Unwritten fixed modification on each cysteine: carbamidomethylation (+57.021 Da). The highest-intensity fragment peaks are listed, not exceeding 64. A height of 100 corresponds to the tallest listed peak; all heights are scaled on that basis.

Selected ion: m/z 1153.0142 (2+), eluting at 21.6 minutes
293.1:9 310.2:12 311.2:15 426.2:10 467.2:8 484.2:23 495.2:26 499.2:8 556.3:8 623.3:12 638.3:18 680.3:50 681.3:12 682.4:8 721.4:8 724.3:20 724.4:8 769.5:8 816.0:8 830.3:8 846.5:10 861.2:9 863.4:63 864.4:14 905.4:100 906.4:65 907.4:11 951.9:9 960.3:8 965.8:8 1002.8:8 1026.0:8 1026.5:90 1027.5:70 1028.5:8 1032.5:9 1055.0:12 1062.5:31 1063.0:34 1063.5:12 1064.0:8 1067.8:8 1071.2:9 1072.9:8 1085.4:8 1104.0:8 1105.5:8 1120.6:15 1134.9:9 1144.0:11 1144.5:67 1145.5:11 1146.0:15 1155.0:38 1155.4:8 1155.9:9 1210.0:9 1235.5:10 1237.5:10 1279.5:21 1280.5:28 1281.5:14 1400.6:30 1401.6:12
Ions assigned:
ion	m/z
y2-NH3	293.1
y2	310.2
b6-NH3	467.2
b6	484.2
y4	495.2
y5	623.3
b8	638.3
y6	680.3
y6 iso1	681.3
b10-NH3	846.5
b10	863.4
b10 iso1	864.4
y8	905.4
y8 iso1	906.4
b11	1026.5
b11 iso1	1027.5
b12-H2O	1105.5
parent-H2O²⁺	1144.5
b13	1237.5
y11	1279.5
b14	1400.6
b14 iso1	1401.6
Assignment: GPSQGGPGPQYPNYPQGQGQQY
Certainty: 0.90
Molecular formula: C101H141N29O34 | Calculated mass: 2304.0196 Da | Matched intensity: 59% | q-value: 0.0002 | Protein's organism: Homo sapiens | Precursor neutral mass: 2304.014 Da

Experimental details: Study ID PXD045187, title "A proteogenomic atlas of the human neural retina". Sample: Homo sapiens. Retina homogenised, reduced/alkylated, in-solution digestion with trypsin, chymotrypsin or LysC+AspN; Evosep One C18 (30 samples/day), timsTOF Pro 2, positive mode dda-PASEF. Proteins were subjected to digestion with chymotrypsin. Instrument for these spectra: timsTOF Pro 2. Fragment masses are of low resolution, good to about 0.5 m/z.